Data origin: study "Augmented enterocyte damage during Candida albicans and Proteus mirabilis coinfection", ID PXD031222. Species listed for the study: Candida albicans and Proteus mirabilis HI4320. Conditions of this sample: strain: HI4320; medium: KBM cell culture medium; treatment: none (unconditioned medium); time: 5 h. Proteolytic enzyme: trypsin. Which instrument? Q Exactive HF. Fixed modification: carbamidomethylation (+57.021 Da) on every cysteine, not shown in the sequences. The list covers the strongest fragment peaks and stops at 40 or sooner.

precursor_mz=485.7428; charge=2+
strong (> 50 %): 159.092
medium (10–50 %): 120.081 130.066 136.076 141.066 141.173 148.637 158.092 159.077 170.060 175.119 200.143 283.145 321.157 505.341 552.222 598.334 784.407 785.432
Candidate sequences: {"GEWLFYR": "95%"}
Modifications: none
Formula: C48H63N11O11
Precursor mass error: +0.2 ppm
Bonds covered: 3 of 6
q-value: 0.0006
Source protein: Glycine--tRNA ligase beta subunit (glyS, B4EZ95)
Position in protein: 113-119
Neutral mass: 969.471 Da
Order taken from the database: G1-E2, L4-Y6
Identified fragments: [(120.081, "imm F"), (136.076, "imm Y"), (158.092, "y1-NH3"), (159.077, "a2"), (159.092, "imm W"), (175.119, "y1"), (321.157, "y2-NH3"), (598.334, "y4"), (784.407, "y5")]